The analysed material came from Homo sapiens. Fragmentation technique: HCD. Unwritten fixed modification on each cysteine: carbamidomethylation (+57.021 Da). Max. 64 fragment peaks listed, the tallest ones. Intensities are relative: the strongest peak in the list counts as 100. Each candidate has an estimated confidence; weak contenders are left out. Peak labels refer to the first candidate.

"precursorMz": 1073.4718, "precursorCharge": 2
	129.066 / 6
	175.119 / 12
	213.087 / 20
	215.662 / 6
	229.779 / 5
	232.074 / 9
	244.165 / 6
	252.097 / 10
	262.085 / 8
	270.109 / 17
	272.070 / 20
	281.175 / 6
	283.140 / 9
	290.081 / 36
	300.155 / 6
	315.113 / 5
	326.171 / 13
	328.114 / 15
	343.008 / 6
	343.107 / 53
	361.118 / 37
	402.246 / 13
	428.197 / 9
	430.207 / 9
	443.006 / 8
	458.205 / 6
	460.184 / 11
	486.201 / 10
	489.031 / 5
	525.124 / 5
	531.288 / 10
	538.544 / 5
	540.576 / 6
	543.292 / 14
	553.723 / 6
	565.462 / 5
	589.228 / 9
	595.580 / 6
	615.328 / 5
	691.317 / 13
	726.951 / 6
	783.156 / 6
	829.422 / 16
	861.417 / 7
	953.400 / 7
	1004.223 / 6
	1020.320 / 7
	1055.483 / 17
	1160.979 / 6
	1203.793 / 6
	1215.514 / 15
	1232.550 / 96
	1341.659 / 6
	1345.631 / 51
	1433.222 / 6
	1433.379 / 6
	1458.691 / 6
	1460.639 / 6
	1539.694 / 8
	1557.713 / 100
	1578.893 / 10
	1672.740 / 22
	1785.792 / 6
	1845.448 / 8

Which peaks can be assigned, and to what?
ion	m/z
y(1)	175.119
int. DP	213.087
int. CA	232.074
a(2)	262.085
b(2)-H2O	272.070
b(2)	290.081
int. ALD	300.155
int. LDP	326.171
int. DPD	328.114
b(3)-H2O	343.107
b(3)	361.118
y(3)	402.246
int. CALD	460.184
int. PDIC	486.201
y(4)	531.288
b(5)	589.228
y(5)	691.317
y(7)	861.417
y(9)-NH3	1055.483
y(10)-NH3	1215.514
y(10)	1232.550
y(11)	1345.631
y(13)-H2O	1539.694
y(13)	1557.713
y(14)	1672.740

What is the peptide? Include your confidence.
ECALDPDICPNGICENLR 0.99

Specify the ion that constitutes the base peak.
m/z 1557.713: y(13), the last 13 residues (PDICPNGICENLR), charge 1+.

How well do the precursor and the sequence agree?
Theory gives m/z 1073.4717; the error is then +0.1 ppm.